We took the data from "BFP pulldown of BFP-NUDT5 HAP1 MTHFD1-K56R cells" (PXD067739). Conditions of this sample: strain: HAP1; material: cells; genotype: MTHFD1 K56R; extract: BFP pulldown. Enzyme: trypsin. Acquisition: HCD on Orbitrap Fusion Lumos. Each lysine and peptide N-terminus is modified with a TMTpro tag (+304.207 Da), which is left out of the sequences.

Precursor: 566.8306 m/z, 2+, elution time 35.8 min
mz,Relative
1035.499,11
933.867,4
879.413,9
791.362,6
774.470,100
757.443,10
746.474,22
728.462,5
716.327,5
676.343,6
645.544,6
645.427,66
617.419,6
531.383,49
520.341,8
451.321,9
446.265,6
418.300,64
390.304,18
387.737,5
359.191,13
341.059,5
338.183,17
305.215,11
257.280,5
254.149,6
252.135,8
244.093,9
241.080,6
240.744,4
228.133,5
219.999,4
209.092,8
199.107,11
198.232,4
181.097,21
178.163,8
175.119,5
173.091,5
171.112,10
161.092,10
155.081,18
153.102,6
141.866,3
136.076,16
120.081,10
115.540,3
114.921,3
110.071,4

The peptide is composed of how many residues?
8 amino acid residues.

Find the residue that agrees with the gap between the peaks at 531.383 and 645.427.
The spacing comes out at 114.044. That corresponds to asparagine (N), residue mass 114.043.

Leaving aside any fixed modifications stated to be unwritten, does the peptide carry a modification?
No, nothing to report.

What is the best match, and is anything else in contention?
IINEPTAA - 95%

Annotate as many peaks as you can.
[(774.470, "b4"), (645.427, "b3"), (418.300, "b1"), (531.383, "b2"), (746.474, "a4"), (181.097, "int PT-H2O"), (390.304, "a1"), (155.081, "int TA-H2O"), (359.191, "y4"), (305.215, "tag ion"), (199.107, "int PT"), (171.112, "int PT-CO"), (757.443, "b4-NH3"), (161.092, "y2"), (244.093, "int NE"), (173.091, "int TA"), (228.133, "int IN")]

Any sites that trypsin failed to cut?
No missed sites.

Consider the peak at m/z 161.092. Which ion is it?
That's y2 at m/z 161.092, in other words the last 2 residues (AA), charge 1+.

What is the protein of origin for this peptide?
Heat shock-related 70 kDa protein 2 (HSPA2, P54652), residues 173 to 180 (shared; other genes: 5).